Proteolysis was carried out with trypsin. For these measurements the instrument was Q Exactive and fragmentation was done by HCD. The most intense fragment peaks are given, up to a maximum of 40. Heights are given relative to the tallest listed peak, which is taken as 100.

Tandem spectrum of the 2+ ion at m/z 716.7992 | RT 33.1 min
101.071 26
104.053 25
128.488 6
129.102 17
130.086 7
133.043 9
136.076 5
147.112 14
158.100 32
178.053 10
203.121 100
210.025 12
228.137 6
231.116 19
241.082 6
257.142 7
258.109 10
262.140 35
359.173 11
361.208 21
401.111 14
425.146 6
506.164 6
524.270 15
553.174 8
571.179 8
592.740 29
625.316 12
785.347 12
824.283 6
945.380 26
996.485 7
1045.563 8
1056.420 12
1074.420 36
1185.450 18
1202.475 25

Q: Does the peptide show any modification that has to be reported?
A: Yes, namely carbamidomethylation on C5 and carbamidomethylation on C6.

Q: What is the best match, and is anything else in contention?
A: {"MVQEC[Carbamidomethyl]C[Carbamidomethyl]TYVDK": "secure, 99%"}

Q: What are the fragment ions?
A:
a2	203.121
y8	1074.420
y2	262.140
y9-H2O^2+	592.740
imm. Q	101.071
y7	945.380
imm. M	104.053
y9	1202.475
y3	361.208
b2	231.116
y9-NH3	1185.450
y1-H2O	129.102
y4	524.270
y1	147.112
y5	625.316
y6	785.347
y8-H2O	1056.420
b3	359.173
int QE	258.109
imm. C(cam)	133.043
y1-NH3	130.086
int C[Carbamidomethyl]TY	425.146
imm. Y	136.076

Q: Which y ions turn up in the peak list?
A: y1, y2, y3, y4, y5, y6, y7, y8 and y9.

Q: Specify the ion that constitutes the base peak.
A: m/z 203.121: a2, the first 2 residues (MV), charge 1+, minus CO.